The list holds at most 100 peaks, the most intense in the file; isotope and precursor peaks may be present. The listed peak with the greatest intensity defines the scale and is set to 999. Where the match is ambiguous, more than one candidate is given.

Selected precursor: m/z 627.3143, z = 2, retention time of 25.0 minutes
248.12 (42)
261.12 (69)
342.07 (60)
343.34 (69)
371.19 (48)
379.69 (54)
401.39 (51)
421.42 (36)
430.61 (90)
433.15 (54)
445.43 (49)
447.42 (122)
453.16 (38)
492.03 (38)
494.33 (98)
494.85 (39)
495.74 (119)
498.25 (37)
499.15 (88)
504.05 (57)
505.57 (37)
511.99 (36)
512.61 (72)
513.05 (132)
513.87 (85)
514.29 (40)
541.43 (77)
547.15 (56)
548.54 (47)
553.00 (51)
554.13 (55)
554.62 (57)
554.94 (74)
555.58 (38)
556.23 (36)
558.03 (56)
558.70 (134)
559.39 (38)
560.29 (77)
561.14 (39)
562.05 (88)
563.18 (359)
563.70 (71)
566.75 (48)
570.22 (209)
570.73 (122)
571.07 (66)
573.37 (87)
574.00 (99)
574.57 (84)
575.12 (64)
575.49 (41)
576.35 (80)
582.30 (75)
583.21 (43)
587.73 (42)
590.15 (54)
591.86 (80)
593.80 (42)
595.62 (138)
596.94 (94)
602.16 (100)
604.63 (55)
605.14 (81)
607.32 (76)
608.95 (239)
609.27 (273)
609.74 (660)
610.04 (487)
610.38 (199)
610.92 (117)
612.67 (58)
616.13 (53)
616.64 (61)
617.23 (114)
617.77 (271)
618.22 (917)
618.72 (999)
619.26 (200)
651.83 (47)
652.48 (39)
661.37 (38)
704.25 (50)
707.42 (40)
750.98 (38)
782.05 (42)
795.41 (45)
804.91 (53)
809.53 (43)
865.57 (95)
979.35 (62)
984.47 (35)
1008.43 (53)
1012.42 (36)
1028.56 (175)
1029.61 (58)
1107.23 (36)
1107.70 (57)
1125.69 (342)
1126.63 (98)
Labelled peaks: 343.34 y3-NH3, 447.42 y4, 559.39 y5-NH3, 563.18 y10++, 576.35 y5, 618.72 parent-H2O++, 661.37 b6-NH3, 707.42 y6, 865.57 y8, 1008.43 b9, 1028.56 y9, 1029.61 y9 13C, 1125.69 y10, 1126.63 y10 13C
Best candidate: KPYGTMESNVK
Certainty: secure
Not ruled out: none in contention
Modified residues: none; Formula: C54H88N14O18S; Precursor mass error: +1.5 ppm; Explained intensity: 23%; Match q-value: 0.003; Observed mass: 1252.614 Da; Order not fixed by the main ion series: G4-T5, S8-N9, V10-K11

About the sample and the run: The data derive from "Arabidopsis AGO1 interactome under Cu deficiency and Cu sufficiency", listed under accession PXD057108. Sample from Arabidopsis thaliana. Sample conditions: strain: Col-0; material: seedlings; time: 12 days growth; extract: Strep-Tactin affinity purification of TST-AGO1 complexes. Peptides were generated by digestion with trypsin. Instrument: Orbitrap Fusion; fragmentation: CID. MS2 resolution: low (0.5 m/z tolerance).